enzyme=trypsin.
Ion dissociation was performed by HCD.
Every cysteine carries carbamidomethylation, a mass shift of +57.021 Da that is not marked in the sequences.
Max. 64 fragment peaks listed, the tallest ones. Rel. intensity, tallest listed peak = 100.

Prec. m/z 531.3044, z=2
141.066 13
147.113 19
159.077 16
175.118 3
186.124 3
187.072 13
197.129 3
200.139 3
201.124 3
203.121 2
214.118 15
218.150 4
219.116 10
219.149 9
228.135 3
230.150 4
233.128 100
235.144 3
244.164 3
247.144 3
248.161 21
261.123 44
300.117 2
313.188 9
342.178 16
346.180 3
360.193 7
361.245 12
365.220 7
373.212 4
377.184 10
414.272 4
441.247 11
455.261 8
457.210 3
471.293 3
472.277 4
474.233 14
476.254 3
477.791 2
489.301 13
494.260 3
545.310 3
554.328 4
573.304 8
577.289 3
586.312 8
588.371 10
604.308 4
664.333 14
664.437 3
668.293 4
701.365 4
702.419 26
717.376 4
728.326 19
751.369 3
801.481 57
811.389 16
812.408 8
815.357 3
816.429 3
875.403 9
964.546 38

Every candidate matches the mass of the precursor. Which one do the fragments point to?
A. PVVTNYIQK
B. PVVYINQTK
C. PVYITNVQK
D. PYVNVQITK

Answer: D

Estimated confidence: 99%
Marked peaks: 147.113 [y1] | 248.161 [y2] | 361.245 [y3] | 489.301 [y4] | 588.371 [y5] | 702.419 [y6] | 801.481 [y7] | 964.546 [y8] | 261.123 [b2] | 360.193 [b3] | 474.233 [b4] | 573.304 [b5] | 701.365 [b6] | 230.150 [y2-H2O] | 471.293 [y4-H2O] | 472.277 [y4-NH3] | 342.178 [b3-H2O] | 457.210 [b4-NH3] | 233.128 [a2] | 545.310 [a5] | 186.124 [int(VN-CO)] | 200.139 [int(VQ-CO)] | 214.118 [int(VN)] | 228.135 [int(VQ)] | 313.188 [int(VNV)] | 377.184 [int(YVN)] | 441.247 [int(VNVQ)] | 455.261 [int(NVQI)] | 476.254 [int(YVNV)]
Another precursor seems to contribute: GEFSM[Oxidation]EFAK (2+, m/z 531.23): 187.072 [b2] | 218.150 [y2] | 365.220 [y3] | 494.260 [y4] | 728.326 [y6] | 875.403 [y7]